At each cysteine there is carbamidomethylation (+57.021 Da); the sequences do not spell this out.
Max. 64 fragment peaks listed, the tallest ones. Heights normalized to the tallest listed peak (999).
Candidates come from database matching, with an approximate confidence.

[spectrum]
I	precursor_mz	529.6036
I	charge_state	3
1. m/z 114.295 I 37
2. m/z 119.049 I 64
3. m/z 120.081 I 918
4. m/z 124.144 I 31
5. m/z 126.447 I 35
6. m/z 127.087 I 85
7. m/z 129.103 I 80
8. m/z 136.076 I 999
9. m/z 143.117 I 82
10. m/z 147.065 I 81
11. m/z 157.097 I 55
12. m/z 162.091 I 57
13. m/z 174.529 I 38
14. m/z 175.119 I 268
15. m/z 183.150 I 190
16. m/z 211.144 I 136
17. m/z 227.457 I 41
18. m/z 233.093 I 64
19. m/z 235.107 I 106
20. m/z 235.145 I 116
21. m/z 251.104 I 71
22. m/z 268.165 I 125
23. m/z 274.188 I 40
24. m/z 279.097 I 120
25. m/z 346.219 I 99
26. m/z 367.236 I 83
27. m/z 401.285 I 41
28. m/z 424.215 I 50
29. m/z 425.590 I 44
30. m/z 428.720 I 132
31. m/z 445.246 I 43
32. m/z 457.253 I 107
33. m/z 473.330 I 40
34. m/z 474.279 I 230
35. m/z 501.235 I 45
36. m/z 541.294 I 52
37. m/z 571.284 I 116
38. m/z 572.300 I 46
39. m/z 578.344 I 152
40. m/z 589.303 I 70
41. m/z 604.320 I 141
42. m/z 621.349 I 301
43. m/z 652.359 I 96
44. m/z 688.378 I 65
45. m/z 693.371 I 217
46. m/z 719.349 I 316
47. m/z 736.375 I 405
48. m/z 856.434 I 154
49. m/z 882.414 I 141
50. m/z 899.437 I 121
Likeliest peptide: FSSPLGVYDFQK[Carbamyl]R, fairly high
Modifications: carbamylation on K12
Chemical formula: C73H107N19O21
Calculated monoisotopic mass: 1585.7889 Da
Mass error: +0.0 ppm
Bond coverage: 8 of 12
Protein: Histidinol dehydrogenase (hisD, Q9HVW9)
Taxon: Pseudomonas aeruginosa
Precursor neutral mass: 1585.789 Da
Peak labels: imm(F) at 120.081, internal GV-CO at 129.103, imm(Y) at 136.076, internal GV at 157.097, y1 at 175.119, internal PL-CO at 183.150, internal PL at 211.144, b2 at 235.107, internal YD-CO at 251.104, internal PLG at 268.165, internal YD at 279.097, y2 at 346.219, internal PLGV at 367.236, y3-NH3 at 457.253, y3 at 474.279, b6-H2O at 571.284, b6 at 589.303, y4-NH3 at 604.320, y4 at 621.349, b7 at 688.378, y5-NH3 at 719.349, y5 at 736.375, y6-NH3 at 882.414, y6 at 899.437

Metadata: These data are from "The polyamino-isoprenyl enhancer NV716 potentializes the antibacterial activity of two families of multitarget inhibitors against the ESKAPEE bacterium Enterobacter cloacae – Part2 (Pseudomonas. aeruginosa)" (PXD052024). Derived from Pseudomonas aeruginosa BWHPSA046. Conditions of this sample: strain: PAO1; material: total cell lysate; extract: streptavidin enrichment of desthiobiotin-clicked proteins. Proteins were digested with trypsin. Recorded on Q Exactive Plus. Processing: isotope clusters collapsed and converted to charge 1; other peaks left as measured.